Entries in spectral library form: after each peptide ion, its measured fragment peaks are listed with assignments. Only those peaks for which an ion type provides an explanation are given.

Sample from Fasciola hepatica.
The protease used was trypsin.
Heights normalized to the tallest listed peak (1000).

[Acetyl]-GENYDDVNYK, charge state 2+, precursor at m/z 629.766
229.080 (688) (b2)
343.124 (444) (b3)
407.198 (329) (y3-NH3)
424.223 (688) (y3)
506.190 (375) (b4)
638.311 (882) (y5)
735.339 (188) (y6-H2O)
753.337 (882) (y6)
916.406 (377) (y7)
1013.421 (1000) (y8-NH3)
1030.444 (752) (y8)
Est. probability: 0.99

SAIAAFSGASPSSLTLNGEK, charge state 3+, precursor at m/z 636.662
120.083 (192) (immonium F)
272.159 (336) (b3)
343.195 (205) (b4)
414.233 (289) (b5)
447.221 (409) (y4)
514.273 (145) (y10-H2O^2+)
560.301 (216) (y5)
648.345 (144) (b7)
661.355 (361) (y6)
705.350 (182) (b8)
818.923 (192) (y17^2+)
861.482 (361) (y8)
863.423 (247) (b10)
948.483 (264) (y9)
1027.534 (271) (y10-H2O)
1045.557 (1000) (y10)
1116.536 (157) (b13-H2O)
1132.583 (153) (y11)
1260.637 (212) (y13)
Est. probability: 0.99

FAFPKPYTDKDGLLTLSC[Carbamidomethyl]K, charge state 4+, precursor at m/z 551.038
120.082 (966) (immonium F)
191.121 (423) (a2)
219.115 (592) (b2)
307.145 (374) (y2)
394.169 (411) (y3)
507.252 (216) (y4)
608.297 (919) (y5)
661.680 (771) (y17^3+)
685.349 (195) (y18^3+)
702.344 (336) (internal PKPYTD)
721.391 (412) (y6)
1006.521 (524) (y9)
1610.806 (628) (y14)
2201.126 (1000) (p)
Est. probability: 0.99

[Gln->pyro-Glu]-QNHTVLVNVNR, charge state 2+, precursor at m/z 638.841
289.162 (44) (y2)
335.150 (87) (a3)
346.122 (44) (b3-NH3)
363.148 (65) (b3)
446.176 (87) (b4-H2O)
502.274 (178) (y4)
545.246 (133) (b5-H2O)
601.345 (109) (y5)
630.333 (137) (p-NH3^2+)
676.330 (87) (b6)
714.434 (382) (y6)
813.505 (264) (y7)
914.548 (208) (y8)
1276.687 (1000) (p)
Est. probability: 0.99

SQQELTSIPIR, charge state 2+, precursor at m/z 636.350
385.261 (425) (y3)
498.347 (260) (y4)
519.802 (259) (y9-H2O^2+)
585.368 (689) (y5)
586.272 (273) (b5)
686.422 (1000) (y6)
687.322 (208) (b6)
799.511 (622) (y7)
869.426 (363) (b8-H2O)
928.543 (519) (y8)
1038.596 (207) (y9-H2O)
1039.564 (259) (y9-NH3)
1056.600 (674) (y9)
1271.684 (986) (p)
Est. probability: 0.99